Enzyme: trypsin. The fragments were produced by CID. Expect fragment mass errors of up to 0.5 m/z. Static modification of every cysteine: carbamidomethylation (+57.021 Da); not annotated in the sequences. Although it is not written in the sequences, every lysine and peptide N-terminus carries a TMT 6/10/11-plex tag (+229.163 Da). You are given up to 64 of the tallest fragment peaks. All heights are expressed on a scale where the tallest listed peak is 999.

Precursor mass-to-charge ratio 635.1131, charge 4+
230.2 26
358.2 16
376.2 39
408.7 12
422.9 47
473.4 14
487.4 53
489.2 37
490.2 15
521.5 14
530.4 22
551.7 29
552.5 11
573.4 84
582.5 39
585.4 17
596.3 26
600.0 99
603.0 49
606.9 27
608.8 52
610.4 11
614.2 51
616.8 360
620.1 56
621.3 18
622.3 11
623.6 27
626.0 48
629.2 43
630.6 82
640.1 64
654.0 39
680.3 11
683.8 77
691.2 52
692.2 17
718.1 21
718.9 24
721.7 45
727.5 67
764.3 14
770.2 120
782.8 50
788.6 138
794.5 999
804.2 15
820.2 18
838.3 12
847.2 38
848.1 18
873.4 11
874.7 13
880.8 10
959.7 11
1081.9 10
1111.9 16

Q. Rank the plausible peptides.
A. QKEEEEKEEAMLK 0.99

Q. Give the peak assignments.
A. 376.2 (y1) | 489.2 (y2) | 620.1 (y3) | 691.2 (y4) | 654.0 (y7++) | 718.1 (y8++) | 782.8 (y9++) | 847.2 (y10++) | 551.7 (b5++) | 616.8 (b6++) | 794.5 (b7++) | 573.4 (b8+++) | 630.6 (precursor-H2O++++) | 490.2 (y2 M+1) | 621.3 (y3 M+1) | 692.2 (y4 M+1)

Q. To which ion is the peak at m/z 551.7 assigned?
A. At m/z 551.7: b5++, corresponding to the first 5 residues (QKEEE), charge 2+.